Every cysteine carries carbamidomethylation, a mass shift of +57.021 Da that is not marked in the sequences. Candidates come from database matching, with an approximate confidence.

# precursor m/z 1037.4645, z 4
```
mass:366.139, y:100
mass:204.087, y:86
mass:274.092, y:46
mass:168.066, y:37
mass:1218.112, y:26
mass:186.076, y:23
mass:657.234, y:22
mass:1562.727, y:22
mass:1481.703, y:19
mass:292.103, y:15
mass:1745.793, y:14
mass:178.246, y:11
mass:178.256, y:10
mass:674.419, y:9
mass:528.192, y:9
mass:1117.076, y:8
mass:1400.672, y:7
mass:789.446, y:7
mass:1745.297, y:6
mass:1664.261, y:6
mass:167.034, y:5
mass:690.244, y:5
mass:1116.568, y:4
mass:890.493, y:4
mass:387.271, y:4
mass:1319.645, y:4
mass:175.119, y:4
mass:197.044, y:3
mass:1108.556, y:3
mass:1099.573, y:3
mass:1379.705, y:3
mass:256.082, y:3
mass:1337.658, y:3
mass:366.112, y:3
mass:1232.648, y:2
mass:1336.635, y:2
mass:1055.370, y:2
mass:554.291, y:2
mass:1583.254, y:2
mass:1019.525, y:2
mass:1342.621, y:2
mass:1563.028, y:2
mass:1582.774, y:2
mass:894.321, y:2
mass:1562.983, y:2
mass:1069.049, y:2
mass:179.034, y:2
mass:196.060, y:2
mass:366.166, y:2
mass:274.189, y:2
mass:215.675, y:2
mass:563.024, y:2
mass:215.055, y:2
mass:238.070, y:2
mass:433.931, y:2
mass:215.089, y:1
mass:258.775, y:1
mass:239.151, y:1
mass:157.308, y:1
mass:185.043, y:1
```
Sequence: LDAPTNLQFVN(+1913.68)ETDSTVLVR as its M+1 isotope
P(correct): 90%
Also possible: -
Calculated mass: 4144.8204 Da
Protein match: Fibronectin (FN1, P02751)
Precursor neutral mass: 4145.829 Da (M+1 peak)
Peak annotations: 168.066: HexNAc-2H2O oxonium; 175.119: y1; 186.076: HexNAc-H2O oxonium; 204.087: HexNAc oxonium; 274.092: NeuAc-H2O oxonium; 274.189: y2; 292.103: NeuAc oxonium; 366.139: HexHexNAc oxonium; 387.271: y3; 528.192: Hex2HexNAc oxonium; 554.291: internal PTNLQ; 657.234: HexHexNAcNeuAc oxonium; 674.419: y6; 789.446: y7; 890.493: y8; 1099.573: b10; 1218.112: Y1(2+); 1232.648: y11; 1319.645: Y2(2+); 1379.705: y12; 1400.672: Y3(2+); 1481.703: Y4(2+); 1562.727: Y5(2+)

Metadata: Source species: Homo sapiens. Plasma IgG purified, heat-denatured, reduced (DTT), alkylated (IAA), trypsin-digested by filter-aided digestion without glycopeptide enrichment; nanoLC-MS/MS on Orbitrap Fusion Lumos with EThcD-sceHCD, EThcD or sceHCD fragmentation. Conditions of this sample: material: blood plasma IgG; clinical group: healthy control. Digestion was done with trypsin. For these measurements the instrument was Orbitrap Fusion Lumos and fragmentation was done by HCD.